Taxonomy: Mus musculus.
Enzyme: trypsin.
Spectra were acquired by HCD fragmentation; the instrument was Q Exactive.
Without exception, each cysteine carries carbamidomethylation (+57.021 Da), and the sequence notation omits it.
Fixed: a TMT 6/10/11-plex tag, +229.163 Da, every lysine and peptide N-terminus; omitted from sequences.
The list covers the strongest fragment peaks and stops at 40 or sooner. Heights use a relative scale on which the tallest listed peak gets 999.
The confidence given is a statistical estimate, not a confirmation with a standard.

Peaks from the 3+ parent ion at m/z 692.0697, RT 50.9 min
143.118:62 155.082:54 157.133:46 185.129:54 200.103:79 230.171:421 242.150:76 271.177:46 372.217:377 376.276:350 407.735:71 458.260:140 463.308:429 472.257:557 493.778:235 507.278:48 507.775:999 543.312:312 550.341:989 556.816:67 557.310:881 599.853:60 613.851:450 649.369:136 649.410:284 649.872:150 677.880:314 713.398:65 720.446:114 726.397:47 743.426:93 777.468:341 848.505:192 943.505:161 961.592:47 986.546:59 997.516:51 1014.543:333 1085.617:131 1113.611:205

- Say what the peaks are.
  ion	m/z
int. LA-CO	157.133
int. LA	185.129
int. AGA	200.103
intact tag	230.171
int. LAG	242.150
b4^2	372.217
y1	376.276
b5^2	407.735
y2	463.308
b6^2	472.257
b7^2	507.775
y3	550.341
b8^2	557.310
b9^2	613.851
b10^2	649.369
y4	649.410
b10^2+i	649.872
b11^2	677.880
b12^2	713.398
y5	720.446
b4-NH3	726.397
b4	743.426
y6	777.468
y7	848.505
b6	943.505
y8	961.592
a7	986.546
b7-NH3	997.516
b7	1014.543
a8	1085.617
b8	1113.611

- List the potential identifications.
  1) LREDAEAVLAGAVSSK (confidence 99%)

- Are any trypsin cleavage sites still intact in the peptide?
  1 altogether: after R2.

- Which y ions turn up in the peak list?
  y1, y2, y3, y4, y5, y6, y7 and y8.

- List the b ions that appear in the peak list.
  b4, b5, b6, b7, b8, b9, b10, b11 and b12.